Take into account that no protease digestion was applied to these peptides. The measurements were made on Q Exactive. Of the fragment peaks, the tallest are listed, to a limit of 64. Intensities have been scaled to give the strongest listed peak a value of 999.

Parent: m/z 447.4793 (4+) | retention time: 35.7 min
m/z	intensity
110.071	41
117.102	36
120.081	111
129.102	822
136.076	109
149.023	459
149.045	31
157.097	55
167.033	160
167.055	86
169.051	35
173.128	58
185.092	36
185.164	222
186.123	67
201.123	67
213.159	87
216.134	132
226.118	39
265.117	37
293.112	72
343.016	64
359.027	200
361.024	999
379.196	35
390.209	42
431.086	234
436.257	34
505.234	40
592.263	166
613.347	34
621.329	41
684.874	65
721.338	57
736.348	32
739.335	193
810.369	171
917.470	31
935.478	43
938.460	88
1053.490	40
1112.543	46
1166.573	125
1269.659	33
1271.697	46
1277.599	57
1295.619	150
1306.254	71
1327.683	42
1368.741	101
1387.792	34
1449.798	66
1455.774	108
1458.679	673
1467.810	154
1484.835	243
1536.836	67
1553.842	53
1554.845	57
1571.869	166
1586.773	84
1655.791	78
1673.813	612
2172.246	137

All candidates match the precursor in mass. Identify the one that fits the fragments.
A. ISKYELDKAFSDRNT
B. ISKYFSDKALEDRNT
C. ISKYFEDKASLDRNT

A, that is, ISKYELDKAFSDRNT.

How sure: high, 99%
Marked peaks:
m/z 1458.679: y12+
m/z 1673.813: y14+
m/z 739.335: y6+
m/z 810.369: y7+
m/z 592.263: y5+
m/z 1295.619: y11+
m/z 1166.573: y10+
m/z 120.081: immonium F
m/z 136.076: immonium Y
m/z 938.460: y8+
m/z 1586.773: y13+
m/z 1655.791: y14-H2O+
m/z 201.123: b2+
m/z 173.128: a2+
m/z 1277.599: y11-H2O+
m/z 390.209: y3+
m/z 621.329: b5+
m/z 505.234: y4+
m/z 1053.490: y9+
m/z 379.196: int SKY